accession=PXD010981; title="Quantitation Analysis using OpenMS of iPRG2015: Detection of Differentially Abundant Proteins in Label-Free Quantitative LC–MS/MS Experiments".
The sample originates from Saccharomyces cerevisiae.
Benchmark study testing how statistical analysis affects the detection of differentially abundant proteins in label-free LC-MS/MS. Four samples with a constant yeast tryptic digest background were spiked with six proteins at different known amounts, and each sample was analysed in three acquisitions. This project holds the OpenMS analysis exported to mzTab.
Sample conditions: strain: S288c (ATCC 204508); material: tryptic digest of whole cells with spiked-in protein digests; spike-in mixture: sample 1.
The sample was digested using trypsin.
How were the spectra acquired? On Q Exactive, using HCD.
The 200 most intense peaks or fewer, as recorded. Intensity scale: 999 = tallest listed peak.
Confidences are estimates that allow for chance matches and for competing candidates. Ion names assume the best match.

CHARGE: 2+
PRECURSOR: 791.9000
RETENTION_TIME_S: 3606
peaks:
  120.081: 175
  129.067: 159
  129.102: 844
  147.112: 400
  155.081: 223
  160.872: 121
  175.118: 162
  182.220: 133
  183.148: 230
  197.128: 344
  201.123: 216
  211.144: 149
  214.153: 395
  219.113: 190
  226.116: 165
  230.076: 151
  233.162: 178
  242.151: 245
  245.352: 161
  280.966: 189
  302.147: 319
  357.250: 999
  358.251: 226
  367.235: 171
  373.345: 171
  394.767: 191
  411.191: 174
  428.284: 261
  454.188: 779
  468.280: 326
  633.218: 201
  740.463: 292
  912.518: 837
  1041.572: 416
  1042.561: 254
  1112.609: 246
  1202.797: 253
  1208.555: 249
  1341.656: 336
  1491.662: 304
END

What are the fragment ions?
y1-H2O (129.102), y1 (147.112), int(PL-CO) (183.148), int(PL) (211.144), a2 (214.153), int(ND) (230.076), b2 (242.151), y3 (357.250), y3 isotope (358.251), b4-NH3 (454.188), y4-NH3 (468.280), y7 (740.463), y9 (912.518), y10 (1041.572), y11 (1112.609), b12-H2O (1208.555), y13 (1341.656)

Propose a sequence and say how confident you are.
QLNDAEGDAALQPLK
Chance of being right: 90%
Other contenders: nothing close

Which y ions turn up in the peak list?
y1, y3, y7, y9, y10, y11 and y13.

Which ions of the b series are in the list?
b2.